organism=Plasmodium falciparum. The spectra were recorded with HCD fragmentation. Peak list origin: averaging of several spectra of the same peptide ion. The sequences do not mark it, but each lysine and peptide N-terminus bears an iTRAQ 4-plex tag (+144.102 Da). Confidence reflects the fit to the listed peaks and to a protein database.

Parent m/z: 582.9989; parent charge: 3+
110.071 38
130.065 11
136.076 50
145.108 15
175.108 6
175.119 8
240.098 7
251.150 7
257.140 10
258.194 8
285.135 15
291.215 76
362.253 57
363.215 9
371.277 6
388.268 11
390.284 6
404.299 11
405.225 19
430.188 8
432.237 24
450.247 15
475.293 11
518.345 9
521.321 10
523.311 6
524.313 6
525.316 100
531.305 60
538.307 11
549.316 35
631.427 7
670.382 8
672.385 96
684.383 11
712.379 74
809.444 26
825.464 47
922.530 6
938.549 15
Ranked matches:
- AFSVYLLHFYAK | 0.99
Molecular formula: C82[13C]6H127N17[15N]2O18 | Residues whose order the peaks leave open: A1-F2
Assigned peaks: 110.071 imm H; 136.076 imm Y; 145.108 tag ion; 251.150 LH internal; 257.140 HF-CO internal; 285.135 HF internal; 291.215 y1; 362.253 y2; 363.215 b2; 405.225 y5++; 432.237 b3-H2O; 450.247 b3; 521.321 a4; 525.316 y3; 531.305 b4-H2O; 538.307 b8++; 549.316 b4; 672.385 y4; 684.383 a5; 712.379 b5; 809.444 y5; 825.464 b6; 922.530 y6; 938.549 b7